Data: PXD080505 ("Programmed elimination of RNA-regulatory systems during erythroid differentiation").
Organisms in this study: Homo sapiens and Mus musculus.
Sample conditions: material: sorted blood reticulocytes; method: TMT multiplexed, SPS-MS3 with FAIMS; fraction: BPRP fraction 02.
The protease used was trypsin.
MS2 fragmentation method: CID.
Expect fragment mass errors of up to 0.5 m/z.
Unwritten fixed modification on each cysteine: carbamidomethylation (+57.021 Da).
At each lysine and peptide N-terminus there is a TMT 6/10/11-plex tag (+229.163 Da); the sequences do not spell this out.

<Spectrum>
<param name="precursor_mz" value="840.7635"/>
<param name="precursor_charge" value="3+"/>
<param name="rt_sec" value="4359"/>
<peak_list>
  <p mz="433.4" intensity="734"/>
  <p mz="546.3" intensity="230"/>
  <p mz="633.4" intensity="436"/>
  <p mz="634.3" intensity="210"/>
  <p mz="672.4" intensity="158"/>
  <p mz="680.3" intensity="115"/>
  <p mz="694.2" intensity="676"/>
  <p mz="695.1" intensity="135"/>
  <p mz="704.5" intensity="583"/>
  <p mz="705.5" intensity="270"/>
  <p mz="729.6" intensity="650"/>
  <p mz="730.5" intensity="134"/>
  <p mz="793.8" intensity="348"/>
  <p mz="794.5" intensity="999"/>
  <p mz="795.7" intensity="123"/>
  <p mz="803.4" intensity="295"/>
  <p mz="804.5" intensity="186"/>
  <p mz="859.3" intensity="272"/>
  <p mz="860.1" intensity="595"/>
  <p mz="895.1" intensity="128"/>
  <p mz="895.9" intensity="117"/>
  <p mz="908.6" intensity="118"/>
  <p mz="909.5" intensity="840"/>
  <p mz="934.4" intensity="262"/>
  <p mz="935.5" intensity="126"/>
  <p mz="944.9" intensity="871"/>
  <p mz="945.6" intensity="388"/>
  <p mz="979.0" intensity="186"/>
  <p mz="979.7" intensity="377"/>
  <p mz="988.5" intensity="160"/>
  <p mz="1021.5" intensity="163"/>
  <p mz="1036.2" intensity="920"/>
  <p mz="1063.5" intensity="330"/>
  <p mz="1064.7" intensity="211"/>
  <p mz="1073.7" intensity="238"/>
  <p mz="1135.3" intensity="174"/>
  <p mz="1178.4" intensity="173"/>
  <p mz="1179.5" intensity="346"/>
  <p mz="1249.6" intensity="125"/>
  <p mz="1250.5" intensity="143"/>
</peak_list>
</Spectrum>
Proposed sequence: YSPWWNDAHAEMVASLGK
Match confidence: 0.99
Chemical formula: C110[13C]8H172N26[15N]2O31S
Mass error: +0.5 ppm
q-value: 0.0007
Protein match: Protein SHQ1 homolog (Shq1, Q7TMX5)
Order not shown by the fragments: Y1-D7, A10-E11, G17-K18
Fragment matches: y2 = 433.4 | y3 = 546.3 | y4 = 633.4 | y4 isotope = 634.3 | y11²⁺ = 672.4 | b9²⁺ = 694.2 | y5 = 704.5 | y5 isotope = 705.5 | y12²⁺ or b10²⁺ = 729.6 | b11²⁺ = 793.8 | y6 = 803.4 | y6 isotope = 804.5 | b12²⁺ = 859.3 | y7 = 934.4 | y7 isotope = 935.5 | b14²⁺ = 944.9 | b15-H2O²⁺ = 979.0 | y8 or b6 = 1063.5 | b7 = 1178.4 | b8 = 1249.6